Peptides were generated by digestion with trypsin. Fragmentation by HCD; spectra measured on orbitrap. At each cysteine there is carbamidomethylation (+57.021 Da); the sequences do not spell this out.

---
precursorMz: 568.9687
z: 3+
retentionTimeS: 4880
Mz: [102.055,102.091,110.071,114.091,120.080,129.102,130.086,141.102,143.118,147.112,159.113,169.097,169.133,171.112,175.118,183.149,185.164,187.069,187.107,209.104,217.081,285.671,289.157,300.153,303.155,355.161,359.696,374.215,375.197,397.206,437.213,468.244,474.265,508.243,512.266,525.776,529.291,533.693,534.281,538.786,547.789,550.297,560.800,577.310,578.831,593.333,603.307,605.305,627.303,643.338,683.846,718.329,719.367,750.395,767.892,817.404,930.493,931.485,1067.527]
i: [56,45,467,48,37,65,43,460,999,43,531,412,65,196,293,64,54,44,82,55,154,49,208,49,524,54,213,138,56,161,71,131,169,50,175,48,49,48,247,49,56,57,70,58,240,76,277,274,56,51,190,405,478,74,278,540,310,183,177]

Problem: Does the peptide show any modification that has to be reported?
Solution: No modification to report.

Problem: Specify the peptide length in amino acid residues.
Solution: The peptide is 16 residues long.

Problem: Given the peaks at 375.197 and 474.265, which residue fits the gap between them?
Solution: The gap equals 99.068 and corresponds to valine (V), which has a residue mass of 99.068.

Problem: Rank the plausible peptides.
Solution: GIPALDAHLVDEVAER
Estimated confidence: 0.99

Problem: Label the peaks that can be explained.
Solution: {"143.118": "a2", "817.404": "y7", "719.367": "y13^2", "110.071": "imm(H)", "141.102": "internal-PA-CO", "169.097": "internal-PA", "718.329": "y6", "930.493": "y8", "175.118": "y1", "767.892": "y14^2", "603.307": "y5", "605.305": "internal-PALDAH", "534.281": "y9^2", "171.112": "b2", "683.846": "y12^2", "512.266": "y14^3", "474.265": "y4", "397.206": "internal-PALD", "468.244": "internal-PALDA", "437.213": "internal-LDAH", "102.055": "imm(E)", "375.197": "y3", "627.303": "y11^2", "209.104": "internal-AH", "300.153": "internal-ALD", "187.069": "internal-DA"}